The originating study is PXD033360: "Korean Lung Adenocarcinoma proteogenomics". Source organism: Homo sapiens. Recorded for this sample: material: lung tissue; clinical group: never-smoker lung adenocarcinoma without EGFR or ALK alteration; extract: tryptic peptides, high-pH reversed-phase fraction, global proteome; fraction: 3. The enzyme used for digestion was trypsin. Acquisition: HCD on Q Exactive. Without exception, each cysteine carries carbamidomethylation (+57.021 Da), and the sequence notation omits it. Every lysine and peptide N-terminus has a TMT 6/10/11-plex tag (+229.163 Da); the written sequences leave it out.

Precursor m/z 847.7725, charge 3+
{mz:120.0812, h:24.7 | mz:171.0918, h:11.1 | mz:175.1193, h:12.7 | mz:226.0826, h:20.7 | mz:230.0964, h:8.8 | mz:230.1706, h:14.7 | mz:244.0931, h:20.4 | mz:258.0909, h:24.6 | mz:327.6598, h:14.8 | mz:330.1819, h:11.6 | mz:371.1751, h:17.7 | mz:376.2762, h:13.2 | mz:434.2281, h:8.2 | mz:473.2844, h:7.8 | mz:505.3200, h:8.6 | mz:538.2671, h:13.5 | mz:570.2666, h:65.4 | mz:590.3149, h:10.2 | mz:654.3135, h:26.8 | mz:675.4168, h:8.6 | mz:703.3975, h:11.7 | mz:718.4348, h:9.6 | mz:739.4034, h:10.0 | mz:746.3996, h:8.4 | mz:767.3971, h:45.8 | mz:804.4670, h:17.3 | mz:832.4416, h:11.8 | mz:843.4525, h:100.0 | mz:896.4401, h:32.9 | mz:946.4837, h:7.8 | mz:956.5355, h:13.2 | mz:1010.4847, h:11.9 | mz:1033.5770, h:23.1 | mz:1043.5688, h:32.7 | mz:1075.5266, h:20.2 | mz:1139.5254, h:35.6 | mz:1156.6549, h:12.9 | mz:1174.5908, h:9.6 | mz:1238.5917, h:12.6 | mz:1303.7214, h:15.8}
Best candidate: GM(ox)YGIENEVFLSLPCILNAR (high, 99%)
Modified residues: oxidation on M2 | Calculated mass: 2540.2970 Da | Explained intensity: 75% | Bonds covered: 14 of 19 | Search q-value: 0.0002 | Protein's organism: Homo sapiens | Order not shown by the fragments: G1-M2, Y3-G4, C15-I16, L17-A19
Fragment ions:
843.4525 → y7
767.3971 → b5
1139.5254 → b8
896.4401 → b6
1043.5688 → y9
654.3135 → b4
120.0812 → imm(F)
258.0909 → internal PC
226.0826 → internal EN-H2O
244.0931 → internal EN
1075.5266 → b8-CH4SO
371.1751 → internal LPC
1303.7214 → y11
230.1706 → tag ion
956.5355 → y8
1156.6549 → y10
175.1193 → y1
1238.5917 → b9
1010.4847 → b7
832.4416 → b6-CH4SO
703.3975 → b5-CH4SO
590.3149 → b4-CH4SO
739.4034 → a5
1174.5908 → b9-CH4SO
230.0964 → internal PC-CO
746.3996 → y6
434.2281 → b2
473.2844 → y4
946.4837 → b7-CH4SO